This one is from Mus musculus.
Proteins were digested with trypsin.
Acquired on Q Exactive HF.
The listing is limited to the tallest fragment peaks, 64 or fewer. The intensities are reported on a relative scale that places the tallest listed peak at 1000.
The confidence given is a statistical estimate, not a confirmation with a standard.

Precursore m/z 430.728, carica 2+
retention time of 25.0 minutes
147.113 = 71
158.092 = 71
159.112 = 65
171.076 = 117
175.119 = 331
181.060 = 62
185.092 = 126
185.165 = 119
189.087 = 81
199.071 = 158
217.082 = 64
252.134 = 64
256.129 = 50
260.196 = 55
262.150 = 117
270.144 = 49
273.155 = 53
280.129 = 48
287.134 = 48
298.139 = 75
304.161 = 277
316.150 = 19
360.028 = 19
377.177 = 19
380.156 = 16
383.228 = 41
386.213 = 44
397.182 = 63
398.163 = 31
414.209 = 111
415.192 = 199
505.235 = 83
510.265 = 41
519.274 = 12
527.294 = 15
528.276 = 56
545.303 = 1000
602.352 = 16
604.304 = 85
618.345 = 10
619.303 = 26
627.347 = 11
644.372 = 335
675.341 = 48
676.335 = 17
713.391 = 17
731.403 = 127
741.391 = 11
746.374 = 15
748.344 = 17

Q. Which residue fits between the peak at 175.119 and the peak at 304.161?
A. With a residue mass of 129.043, glutamate (E) matches the gap of 129.042.

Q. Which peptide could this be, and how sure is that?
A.
1) ESVIQER 99%

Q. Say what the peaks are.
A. y1-17 158.09, y1 175.12, a2 189.09, b2-18 199.07, b2 217.08, y4^2+ 273.16, y2-17 287.13, b3-18 298.14, y2 304.16, b3 316.15, y3-18 414.21, y3-17 415.19, y4-18 527.29, y4-17 528.28, y4 545.30, y5-17 627.35, y5 644.37, y6-18 713.39, y6 731.40

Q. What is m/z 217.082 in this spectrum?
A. Ion b2 is the peak at m/z 217.082: the first 2 residues (ES), charge 1+.

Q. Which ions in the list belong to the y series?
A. y1, y2, y4, y5 and y6.